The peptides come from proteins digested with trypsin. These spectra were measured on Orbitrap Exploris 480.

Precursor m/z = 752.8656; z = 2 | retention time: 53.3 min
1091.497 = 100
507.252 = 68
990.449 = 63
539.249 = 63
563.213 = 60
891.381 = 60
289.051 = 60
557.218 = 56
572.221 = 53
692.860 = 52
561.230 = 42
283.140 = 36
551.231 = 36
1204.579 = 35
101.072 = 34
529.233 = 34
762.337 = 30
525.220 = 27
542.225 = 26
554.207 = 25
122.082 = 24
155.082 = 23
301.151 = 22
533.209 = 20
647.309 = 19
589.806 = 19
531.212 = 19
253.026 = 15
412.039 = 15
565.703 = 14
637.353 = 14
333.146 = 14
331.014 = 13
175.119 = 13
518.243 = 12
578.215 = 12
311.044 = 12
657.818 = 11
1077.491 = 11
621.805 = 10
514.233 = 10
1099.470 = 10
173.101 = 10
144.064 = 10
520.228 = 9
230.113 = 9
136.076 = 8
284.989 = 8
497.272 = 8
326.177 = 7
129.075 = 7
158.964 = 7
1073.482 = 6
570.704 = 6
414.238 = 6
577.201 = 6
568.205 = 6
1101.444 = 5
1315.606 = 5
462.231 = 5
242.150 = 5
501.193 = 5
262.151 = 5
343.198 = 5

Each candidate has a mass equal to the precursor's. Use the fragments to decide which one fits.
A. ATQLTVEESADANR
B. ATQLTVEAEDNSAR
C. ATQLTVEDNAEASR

C, which is ATQLTVEDNAEASR.

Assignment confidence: almost certain
What each peak is: 175.12 y1, 262.15 y2, 462.23 y4, 647.31 y6, 762.34 y7, 891.38 y8, 990.45 y9, 1091.50 y10, 1204.58 y11, 301.15 b3, 414.24 b4, 1073.48 y10-H2O, 1315.61 y12-NH3, 657.82 y12-H2O++, 155.08 b2-H2O, 283.14 b3-H2O, 497.27 b5-H2O, 343.20 internal TQL, 101.07 imm(Q)